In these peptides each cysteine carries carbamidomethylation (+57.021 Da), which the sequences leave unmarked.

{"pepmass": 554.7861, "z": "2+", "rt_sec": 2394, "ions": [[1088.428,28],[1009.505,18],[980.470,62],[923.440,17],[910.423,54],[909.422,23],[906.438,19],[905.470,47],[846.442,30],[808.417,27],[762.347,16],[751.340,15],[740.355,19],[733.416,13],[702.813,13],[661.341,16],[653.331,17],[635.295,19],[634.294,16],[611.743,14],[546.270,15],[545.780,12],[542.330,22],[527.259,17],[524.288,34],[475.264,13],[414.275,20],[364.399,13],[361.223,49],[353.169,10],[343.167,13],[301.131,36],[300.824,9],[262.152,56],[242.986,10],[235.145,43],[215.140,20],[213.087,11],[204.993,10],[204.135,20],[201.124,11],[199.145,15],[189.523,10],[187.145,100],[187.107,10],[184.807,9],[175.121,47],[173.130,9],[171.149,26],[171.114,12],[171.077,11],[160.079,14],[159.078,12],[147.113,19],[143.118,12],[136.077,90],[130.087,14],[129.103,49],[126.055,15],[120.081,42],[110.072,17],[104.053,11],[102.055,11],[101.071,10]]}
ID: KGN(+0.98)FWVNSR (very high)
Mods: deamidation on N3; Formula: C50H73N15O14; Calculated monoisotopic mass: 1107.5461 Da; Matched intensity: 22%; Cleavages seen: 7 of 8; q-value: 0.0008; Residues the ladder does not order: V6-N7
Explained peaks: y1 175.12, y2 262.15, y4 475.26, y5 661.34, y6 808.42, y7 923.44, y8 980.47, b5 634.29, prec-H2O 2+ 545.78, prec-NH3 2+ 546.27, imm. F 120.08

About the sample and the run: Protease: trypsin. MS/MS on Orbitrap Fusion Lumos, fragmentation by HCD.